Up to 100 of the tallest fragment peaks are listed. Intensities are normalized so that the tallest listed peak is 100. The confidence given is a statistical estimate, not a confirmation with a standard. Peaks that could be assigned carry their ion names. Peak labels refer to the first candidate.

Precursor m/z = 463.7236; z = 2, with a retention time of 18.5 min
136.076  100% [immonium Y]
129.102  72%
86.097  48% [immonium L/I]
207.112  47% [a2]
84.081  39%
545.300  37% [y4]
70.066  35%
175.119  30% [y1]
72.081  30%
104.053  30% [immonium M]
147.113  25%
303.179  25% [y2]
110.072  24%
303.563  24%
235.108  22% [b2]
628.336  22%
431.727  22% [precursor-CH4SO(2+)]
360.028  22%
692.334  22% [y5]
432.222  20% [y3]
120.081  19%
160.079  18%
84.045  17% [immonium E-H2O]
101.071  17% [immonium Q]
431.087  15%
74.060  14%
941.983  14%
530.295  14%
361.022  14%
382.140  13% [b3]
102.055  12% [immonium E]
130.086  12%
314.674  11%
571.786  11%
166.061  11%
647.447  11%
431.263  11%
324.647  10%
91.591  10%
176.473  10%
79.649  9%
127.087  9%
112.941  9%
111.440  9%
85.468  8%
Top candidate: YAM[Oxidation]LEQR
Reliability: 0.99
Modifications: oxidation on M3
Elemental formula: C39H63N11O13S
Calculated mass: 925.4328 Da
Share of listed intensity explained: 46%
Bonds covered: 5 of 6
Protein: Xylulose kinase (XYLB, A0ABI0NLG3)
Protein positions: 520-526

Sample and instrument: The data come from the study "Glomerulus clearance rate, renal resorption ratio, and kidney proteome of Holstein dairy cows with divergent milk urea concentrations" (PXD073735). Taxonomy: Bos taurus. Sample conditions: strain: German Holstein; material: kidney cortex and medulla; medium: total mixed ration, 15% crude protein. Proteolysis: trypsin. These spectra were measured on Q Exactive HF.